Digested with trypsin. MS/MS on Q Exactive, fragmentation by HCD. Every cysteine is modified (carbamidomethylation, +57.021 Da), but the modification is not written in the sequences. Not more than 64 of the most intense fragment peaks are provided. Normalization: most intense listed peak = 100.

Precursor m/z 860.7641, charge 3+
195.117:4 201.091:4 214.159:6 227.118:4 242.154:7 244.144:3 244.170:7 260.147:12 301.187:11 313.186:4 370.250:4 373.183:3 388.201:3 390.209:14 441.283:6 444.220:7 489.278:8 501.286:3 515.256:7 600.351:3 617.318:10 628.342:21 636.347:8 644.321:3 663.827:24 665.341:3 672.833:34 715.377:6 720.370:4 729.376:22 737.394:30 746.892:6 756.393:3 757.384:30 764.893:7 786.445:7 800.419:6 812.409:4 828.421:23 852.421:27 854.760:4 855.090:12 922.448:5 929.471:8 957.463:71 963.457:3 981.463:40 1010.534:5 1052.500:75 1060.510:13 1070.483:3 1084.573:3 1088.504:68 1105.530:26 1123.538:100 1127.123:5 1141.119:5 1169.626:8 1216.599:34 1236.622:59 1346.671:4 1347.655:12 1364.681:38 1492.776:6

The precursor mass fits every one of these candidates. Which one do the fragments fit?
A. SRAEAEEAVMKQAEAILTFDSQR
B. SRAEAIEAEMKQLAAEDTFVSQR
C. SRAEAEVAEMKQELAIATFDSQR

Choice B, SRAEAIEAEMKQLAAEDTFVSQR. For the b and y ions, the match counts are 4 for A, 27 for B and 4 for C.

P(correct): 0.99
Fragment ions: {"244.144": "b2", "313.186": "int(QLA)", "373.183": "y3-NH3", "388.201": "int(MKQ)", "390.209": "y3", "441.283": "int(KQLA)", "444.220": "b4", "489.278": "y4", "501.286": "int(MKQL)", "515.256": "b5", "600.351": "a6", "628.342": "b6", "636.347": "y5", "663.827": "b12-H2O++", "672.833": "b12++", "720.370": "y6-NH3", "729.376": "b13++", "737.394": "y6", "746.892": "y13++", "757.384": "b7", "764.893": "b14++", "800.419": "b15++", "812.409": "y14++", "828.421": "b8", "852.421": "y7", "854.760": "prec-H2O+++", "855.090": "prec-NH3+++", "922.448": "b17++", "929.471": "a9", "957.463": "b9", "963.457": "y8-H2O", "981.463": "y8", "1052.500": "y9", "1060.510": "a10", "1088.504": "b10", "1105.530": "y10-H2O", "1123.538": "y10", "1216.599": "b11", "1236.622": "y11", "1346.671": "y12-H2O", "1347.655": "y12-NH3", "1364.681": "y12", "1492.776": "y13"}